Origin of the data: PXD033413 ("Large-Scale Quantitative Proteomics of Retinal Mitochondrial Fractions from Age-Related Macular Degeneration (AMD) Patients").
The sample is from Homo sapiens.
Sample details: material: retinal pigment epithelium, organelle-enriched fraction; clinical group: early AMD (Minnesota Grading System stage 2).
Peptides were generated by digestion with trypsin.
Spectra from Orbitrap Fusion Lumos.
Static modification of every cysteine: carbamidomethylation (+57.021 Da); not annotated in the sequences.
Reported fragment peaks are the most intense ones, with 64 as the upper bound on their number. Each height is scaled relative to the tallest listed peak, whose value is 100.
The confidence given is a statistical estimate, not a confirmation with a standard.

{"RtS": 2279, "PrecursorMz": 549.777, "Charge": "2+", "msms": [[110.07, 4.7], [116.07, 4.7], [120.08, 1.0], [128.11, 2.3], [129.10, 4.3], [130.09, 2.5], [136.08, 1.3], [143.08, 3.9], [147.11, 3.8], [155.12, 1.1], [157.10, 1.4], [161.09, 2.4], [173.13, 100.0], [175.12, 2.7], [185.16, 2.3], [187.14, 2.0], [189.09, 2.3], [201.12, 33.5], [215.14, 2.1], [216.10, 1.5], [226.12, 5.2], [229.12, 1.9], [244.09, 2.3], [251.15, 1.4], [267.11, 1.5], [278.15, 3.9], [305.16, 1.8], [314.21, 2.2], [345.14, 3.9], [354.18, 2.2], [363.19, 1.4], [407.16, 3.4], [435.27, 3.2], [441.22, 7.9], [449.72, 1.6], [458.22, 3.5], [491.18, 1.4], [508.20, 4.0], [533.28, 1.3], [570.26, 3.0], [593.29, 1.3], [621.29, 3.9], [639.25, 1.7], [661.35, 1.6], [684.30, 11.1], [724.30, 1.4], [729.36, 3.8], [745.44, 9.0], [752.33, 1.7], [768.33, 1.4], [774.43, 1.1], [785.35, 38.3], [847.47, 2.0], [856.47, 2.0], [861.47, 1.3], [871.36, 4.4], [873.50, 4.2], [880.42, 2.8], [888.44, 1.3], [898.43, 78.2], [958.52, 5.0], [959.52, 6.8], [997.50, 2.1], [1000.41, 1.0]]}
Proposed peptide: TVITNEYMK, probability 0.99
Formula: C48H79N11O16S
Intensity explained: 76%
Bonds covered: 8 of 8
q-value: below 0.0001
Neutral mass: 1097.539 Da
Order not shown by the fragments: none
Peak labels:
| m/z | ion |
|---|---|
| 129.10 | y1-H2O |
| 130.09 | y1-NH3 |
| 136.08 | imm(Y) |
| 147.11 | y1 |
| 173.13 | a2 |
| 187.14 | IT-CO internal |
| 201.12 | b2 |
| 215.14 | IT internal |
| 216.10 | TN internal |
| 244.09 | NE internal |
| 278.15 | y2 |
| 314.21 | b3 |
| 345.14 | TNE internal |
| 407.16 | NEY internal |
| 441.22 | y3 |
| 449.72 | y7++ |
| 458.22 | ITNE internal |
| 508.20 | TNEY internal |
| 570.26 | y4 |
| 684.30 | y5 |
| 768.33 | y6-NH3 |
| 785.35 | y6 |
| 880.42 | y7-H2O |
| 898.43 | y7 |
| 997.50 | y8 |
Likely also present: STTMEHPSLGQLSEK (3+), giving b2 189.09, y6 661.35, y7 774.43, y8 861.47, b8 871.36, y9 958.52